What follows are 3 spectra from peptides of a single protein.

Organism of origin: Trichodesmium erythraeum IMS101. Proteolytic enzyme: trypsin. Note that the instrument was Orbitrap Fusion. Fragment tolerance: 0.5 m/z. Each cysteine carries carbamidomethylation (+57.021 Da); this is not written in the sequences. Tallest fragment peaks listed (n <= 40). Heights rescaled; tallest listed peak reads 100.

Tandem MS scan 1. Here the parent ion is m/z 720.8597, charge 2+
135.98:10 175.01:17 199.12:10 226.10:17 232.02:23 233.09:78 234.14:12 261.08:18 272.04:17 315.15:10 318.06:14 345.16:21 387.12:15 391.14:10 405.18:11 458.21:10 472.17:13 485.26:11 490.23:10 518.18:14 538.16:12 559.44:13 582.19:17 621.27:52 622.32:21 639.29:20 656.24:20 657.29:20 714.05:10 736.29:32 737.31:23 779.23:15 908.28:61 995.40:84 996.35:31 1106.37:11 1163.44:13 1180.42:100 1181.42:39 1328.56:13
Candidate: IFGQSGDDYLIGR, probability 0.99
Assigned peaks: imm. Y (135.98) | y1 (175.01) | y2 (232.02) | a2 (233.09) | b2 (261.08) | b3 (318.06) | y3 (345.16) | y4 (458.21) | y5 (621.27) | y5 isotope (622.32) | y6 (736.29) | y8 (908.28) | y9 (995.40) | y9 isotope (996.35) | y10-NH3 (1106.37) | y11-NH3 (1163.44) | y11 (1180.42) | y11 isotope (1181.42)

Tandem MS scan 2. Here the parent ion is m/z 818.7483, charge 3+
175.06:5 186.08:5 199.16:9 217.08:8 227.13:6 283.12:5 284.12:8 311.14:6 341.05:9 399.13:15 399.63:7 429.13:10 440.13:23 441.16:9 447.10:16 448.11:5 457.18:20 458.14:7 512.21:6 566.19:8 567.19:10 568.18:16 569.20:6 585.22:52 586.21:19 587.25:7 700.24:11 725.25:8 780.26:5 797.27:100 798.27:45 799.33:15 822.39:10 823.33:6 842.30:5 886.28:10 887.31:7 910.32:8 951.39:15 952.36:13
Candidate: IIGLDPGGVEPFSDFLPDQPNAR, probability 0.99
Assigned peaks: y1 (175.06) | a2 or b4++ (199.16) | b2 (227.13) | b3 (284.12) | y7++ (399.13) | y4-NH3 (440.13) | y4-NH3 isotope (441.16) | y4 (457.18) | y4 isotope (458.14) | b5 (512.21) | y5-H2O (567.19) | y5-NH3 (568.18) | y5-NH3 isotope (569.20) | y5 (585.22) | y5 isotope (586.21) | y6 (700.24) | y7-NH3 (780.26) | y7 (797.27) | y7 isotope (798.27) | b9 (822.39) | b9 isotope (823.33) | y8 (910.32) | b10 (951.39)

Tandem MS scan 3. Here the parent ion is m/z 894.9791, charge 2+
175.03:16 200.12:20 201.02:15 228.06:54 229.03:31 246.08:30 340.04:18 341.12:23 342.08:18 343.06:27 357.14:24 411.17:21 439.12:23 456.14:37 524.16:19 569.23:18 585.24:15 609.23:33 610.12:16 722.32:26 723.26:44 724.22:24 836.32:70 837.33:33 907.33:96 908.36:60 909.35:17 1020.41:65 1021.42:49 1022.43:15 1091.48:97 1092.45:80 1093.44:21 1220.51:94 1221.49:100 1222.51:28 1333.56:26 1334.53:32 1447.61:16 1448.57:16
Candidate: LDINLEALALNYAEAR, probability 0.99
Assigned peaks: y1 (175.03) | y2-H2O (228.06) | y2 (246.08) | b3 (342.08) | y3-H2O (357.14) | b4-NH3 (439.12) | b4 (456.14) | b5 (569.23) | y5 (609.23) | y5 isotope (610.12) | y6 (723.26) | y6 isotope (724.22) | y7 (836.32) | y7 isotope (837.33) | y8 (907.33) | y8 isotope (908.36) | y9 (1020.41) | y9 isotope (1021.42) | y10 (1091.48) | y10 isotope (1092.45) | y11 (1220.51) | y12 (1333.56) | y13 (1447.61) | y13 isotope (1448.57)

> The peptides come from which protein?
Lipase (Tery_3878, Q10XV8).

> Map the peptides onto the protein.
LDINLEALALNYAEAR (279-294), IIGLDPGGVEPFSDFLPDQPNAR (342-364), IFGQSGDDYLIGR (541-553).

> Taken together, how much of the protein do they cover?
52 of 709 residues covered (7%).